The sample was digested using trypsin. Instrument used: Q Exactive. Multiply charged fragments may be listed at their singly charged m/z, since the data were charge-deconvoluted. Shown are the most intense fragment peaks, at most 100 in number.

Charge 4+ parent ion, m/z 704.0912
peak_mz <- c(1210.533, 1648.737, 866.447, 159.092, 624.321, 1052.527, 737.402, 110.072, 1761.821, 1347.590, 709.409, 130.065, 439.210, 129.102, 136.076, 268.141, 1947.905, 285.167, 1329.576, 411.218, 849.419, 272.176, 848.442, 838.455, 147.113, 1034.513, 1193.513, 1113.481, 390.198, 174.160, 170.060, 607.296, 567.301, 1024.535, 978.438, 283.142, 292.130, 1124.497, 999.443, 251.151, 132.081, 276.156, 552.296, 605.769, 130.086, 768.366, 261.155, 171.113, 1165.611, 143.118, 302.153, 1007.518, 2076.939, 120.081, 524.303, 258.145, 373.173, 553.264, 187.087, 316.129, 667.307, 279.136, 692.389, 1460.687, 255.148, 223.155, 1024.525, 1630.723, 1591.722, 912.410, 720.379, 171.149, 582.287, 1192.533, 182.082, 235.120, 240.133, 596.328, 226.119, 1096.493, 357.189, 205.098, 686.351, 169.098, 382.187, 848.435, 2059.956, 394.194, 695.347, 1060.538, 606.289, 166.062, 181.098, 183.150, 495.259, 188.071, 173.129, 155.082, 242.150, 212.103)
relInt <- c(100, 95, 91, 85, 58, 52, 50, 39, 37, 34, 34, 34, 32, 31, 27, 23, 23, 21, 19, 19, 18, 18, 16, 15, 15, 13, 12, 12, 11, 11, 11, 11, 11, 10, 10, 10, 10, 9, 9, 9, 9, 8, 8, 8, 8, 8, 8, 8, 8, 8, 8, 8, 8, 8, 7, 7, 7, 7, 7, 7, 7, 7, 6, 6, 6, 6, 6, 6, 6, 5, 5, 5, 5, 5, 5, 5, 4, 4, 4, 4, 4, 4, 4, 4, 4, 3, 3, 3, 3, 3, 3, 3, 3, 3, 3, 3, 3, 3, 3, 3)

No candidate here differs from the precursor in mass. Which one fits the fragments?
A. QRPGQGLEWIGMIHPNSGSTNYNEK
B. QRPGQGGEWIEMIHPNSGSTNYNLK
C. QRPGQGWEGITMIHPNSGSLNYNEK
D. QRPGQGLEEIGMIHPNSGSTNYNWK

Final answer: A, QRPGQGLEWIGMIHPNSGSTNYNEK. Ion types: b and y; matched: 24 for A, 4 for B, 8 for C and 11 for D.

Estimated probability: 99%
Annotation: y1 at 147.11, y2 at 276.16, y3 at 390.20, y4 at 553.26, y5 at 667.31, y8 at 912.41, y9 at 999.44, y10 at 1113.48, y11 at 1210.53, y11^2+ at 605.77, y12 at 1347.59, y13 at 1460.69, y14 at 1591.72, y15 at 1648.74, y16 at 1761.82, y17 at 1947.91, y18 at 2076.94, b2 at 285.17, b5 at 567.30, b6 at 624.32, b7 at 737.40, b8 at 866.45, b9 at 1052.53, b10 at 1165.61, y1-H2O at 129.10, y1-NH3 at 130.09, y2-H2O at 258.15, y3-NH3 at 373.17, y3-NH3^2+ at 187.09, y11-H2O at 1192.53, y11-NH3 at 1193.51, y12-H2O at 1329.58, y15-H2O at 1630.72, b2-NH3 at 268.14, b6-NH3 at 607.30, b7-NH3 at 720.38, b8-H2O at 848.44, b8-NH3 at 849.42, b9-H2O at 1034.51, a6 at 596.33, a7 at 709.41, a8 at 838.46, a9 at 1024.54, internal-GL-CO at 143.12, internal-PG at 155.08, internal-GL at 171.11, internal-PN at 212.10, internal-IH-CO at 223.16, internal-HP at 235.12, internal-IH at 251.15, internal-PGQ at 283.14, internal-IGM at 302.15, internal-EW at 316.13, internal-GMIH at 439.21, internal-PGQGLE at 582.29, imm(H) at 110.07, imm(Y) at 136.08, imm(W) at 159.09